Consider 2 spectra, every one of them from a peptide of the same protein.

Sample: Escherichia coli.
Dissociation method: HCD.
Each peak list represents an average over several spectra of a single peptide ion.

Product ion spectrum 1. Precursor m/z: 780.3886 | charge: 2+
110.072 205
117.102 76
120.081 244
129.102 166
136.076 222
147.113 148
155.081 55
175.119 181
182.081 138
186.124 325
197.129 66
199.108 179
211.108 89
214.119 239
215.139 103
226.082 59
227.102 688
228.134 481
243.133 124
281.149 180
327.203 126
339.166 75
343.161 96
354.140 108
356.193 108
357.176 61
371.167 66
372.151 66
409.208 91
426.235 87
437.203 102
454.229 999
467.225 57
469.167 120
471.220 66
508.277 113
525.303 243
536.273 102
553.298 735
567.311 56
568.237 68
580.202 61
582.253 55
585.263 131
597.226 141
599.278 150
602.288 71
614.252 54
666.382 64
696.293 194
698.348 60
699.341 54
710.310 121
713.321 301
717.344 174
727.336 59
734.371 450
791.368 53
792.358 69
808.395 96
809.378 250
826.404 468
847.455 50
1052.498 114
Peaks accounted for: 454.229 (internal PELN); 553.298 (internal PELNV); 228.134 (b2); 826.404 (b7); 734.371 (y6); 713.321 (b6); 809.378 (b7-NH3); 136.076 (Imm-Y); 696.293 (b6-NH3); 281.149 (y2); 717.344 (y6-NH3); 182.081 (y1); 585.263 (b5); 327.203 (internal LNV); 1052.498 (b9); 508.277 (y4); 356.193 (internal NQI); 343.161 (b3); 808.395 (b7-H2O); 211.108 (b2-NH3); 339.166 (internal ELN-H2O); 568.237 (b5-NH3); 371.167 (internal QNQ); 372.151 (internal QDQ); 471.220 (b4); 357.176 (internal ELN); 847.455 (y7)
Suggested sequence: VQDQNQIPELNVY
Conf.: secure
Other candidates: none in contention

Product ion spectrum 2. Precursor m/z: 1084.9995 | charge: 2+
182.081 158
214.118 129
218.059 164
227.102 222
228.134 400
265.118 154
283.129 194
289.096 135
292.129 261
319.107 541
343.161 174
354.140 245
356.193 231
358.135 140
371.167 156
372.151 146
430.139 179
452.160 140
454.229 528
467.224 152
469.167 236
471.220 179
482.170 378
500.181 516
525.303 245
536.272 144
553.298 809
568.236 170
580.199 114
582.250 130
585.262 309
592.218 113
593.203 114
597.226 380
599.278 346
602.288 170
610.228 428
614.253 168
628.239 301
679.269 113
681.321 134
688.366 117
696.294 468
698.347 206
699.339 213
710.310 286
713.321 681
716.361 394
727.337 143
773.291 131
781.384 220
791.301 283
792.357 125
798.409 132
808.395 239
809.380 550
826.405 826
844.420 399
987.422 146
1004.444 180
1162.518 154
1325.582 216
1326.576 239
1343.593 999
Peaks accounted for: 1343.593 (y11); 826.405 (b7); 553.298 (internal PELNV); 713.321 (b6); 809.380 (b7-NH3); 319.107 (internal C(cam)GT); 454.229 (internal PELN); 500.181 (y4); 696.294 (b6-NH3); 610.228 (y5-H2O); 228.134 (b2); 716.361 (internal PELNVY); 482.170 (y4-H2O); 585.262 (b5); 628.239 (y5); 791.301 (y6); 292.129 (internal YQ); 808.395 (b7-H2O); 1326.576 (y11-NH3); 356.193 (internal NQI); 227.102 (internal PE); 1325.582 (y11-H2O); 283.129 (y2); 471.220 (b4); 343.161 (b3); 568.236 (b5-NH3); 218.059 (internal C(cam)G); 182.081 (y1); 371.167 (internal QNQ); 265.118 (y2-H2O); 372.151 (internal QDQ); 452.160 (internal YQC(cam)); 358.135 (internal DQN); 289.096 (internal QC(cam)); 798.409 (a7); 773.291 (y6-H2O); 214.118 (internal NV)
Suggested sequence: VQDQNQIPELNVYQC(cam)GTY
Conf.: secure
Other candidates: none in contention

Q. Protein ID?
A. S-ribosylhomocysteine lyase (luxS, P45578).

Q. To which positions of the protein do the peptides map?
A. VQDQNQIPELNVY (114-126), VQDQNQIPELNVYQCGTY (114-131).

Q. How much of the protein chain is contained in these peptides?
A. They cover 11% of the protein, 18 of its 171 residues.